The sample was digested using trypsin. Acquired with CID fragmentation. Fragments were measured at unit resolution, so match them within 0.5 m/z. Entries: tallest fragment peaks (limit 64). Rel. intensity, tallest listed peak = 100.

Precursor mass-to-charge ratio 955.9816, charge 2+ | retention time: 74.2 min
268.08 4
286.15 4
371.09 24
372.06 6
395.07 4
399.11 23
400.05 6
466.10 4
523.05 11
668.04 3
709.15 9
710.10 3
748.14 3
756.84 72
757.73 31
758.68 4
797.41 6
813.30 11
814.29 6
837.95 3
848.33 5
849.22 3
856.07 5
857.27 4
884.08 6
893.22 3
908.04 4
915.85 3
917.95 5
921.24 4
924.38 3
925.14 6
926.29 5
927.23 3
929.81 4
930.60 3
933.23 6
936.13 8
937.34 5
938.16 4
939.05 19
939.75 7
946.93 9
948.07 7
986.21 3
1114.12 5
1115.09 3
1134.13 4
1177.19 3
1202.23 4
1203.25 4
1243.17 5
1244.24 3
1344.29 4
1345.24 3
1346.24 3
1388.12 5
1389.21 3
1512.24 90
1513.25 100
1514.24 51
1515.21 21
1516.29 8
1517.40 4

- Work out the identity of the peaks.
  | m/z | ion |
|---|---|
| 268.08 | b3-H2O |
| 286.15 | b3 |
| 371.09 | a4 |
| 395.07 | y3 |
| 399.11 | b4 |
| 400.05 | b4 13C |
| 466.10 | y4 |
| 523.05 | y5 |
| 668.04 | b7 |
| 709.15 | y6 |
| 710.10 | y6 13C |
| 756.84 | y13²⁺ |
| 797.41 | b8 |
| 813.30 | y14²⁺ |
| 856.07 | y7 |
| 946.93 | prec-H2O²⁺ |
| 1202.23 | b11 |
| 1344.29 | y11 |
| 1345.24 | y11 13C |
| 1512.24 | y13 |

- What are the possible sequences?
  ITAIPATEEEFWGATFK [confident]

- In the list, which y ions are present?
  y3, y4, y5, y6, y7, y11, y13 and y14.

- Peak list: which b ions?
  b3, b4, b7, b8 and b11.